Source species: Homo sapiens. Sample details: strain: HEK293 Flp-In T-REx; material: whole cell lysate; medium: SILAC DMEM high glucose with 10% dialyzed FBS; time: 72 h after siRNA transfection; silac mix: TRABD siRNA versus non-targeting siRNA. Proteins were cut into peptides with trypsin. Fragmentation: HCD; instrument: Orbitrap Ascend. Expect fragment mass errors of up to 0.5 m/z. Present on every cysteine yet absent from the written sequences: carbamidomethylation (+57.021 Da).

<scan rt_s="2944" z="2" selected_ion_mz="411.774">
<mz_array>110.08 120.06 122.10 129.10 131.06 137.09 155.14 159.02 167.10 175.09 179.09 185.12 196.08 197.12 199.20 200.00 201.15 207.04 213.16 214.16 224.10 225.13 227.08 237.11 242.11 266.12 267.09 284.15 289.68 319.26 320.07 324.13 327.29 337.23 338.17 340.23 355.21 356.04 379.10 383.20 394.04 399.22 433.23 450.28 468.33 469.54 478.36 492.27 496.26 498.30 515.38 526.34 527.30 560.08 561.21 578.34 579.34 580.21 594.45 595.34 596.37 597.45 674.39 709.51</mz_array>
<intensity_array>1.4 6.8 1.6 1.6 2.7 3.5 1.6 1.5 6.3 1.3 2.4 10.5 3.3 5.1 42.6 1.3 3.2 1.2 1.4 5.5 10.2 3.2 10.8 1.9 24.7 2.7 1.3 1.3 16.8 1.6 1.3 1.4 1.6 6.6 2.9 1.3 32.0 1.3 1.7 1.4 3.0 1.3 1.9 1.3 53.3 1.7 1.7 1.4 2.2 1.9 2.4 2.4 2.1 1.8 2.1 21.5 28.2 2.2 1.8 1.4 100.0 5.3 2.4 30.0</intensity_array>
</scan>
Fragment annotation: y1 +R[Label:13C(6)15N(4)] 185.12 | y2 +G 242.11 | y4 +LL 468.33 | y5 +Q 596.37 | y6 +I 709.51 | b2 +LI 227.08 | y1-H2O 167.10 | y2-H2O 224.10 | y5-H2O 578.34 | y5-NH3 579.34 | a2 199.20 | y3 or b3 355.21 | y5-NH3+i 580.21 | y5+i 597.45
Top hit: LIQLLGR[Label:13C(6)15N(4)], probability 75% or LLQLLGR[Label:13C(6)15N(4)], probability 25%
The sequence fits with Ile and with Leu.
Neutral mass: 821.533 Da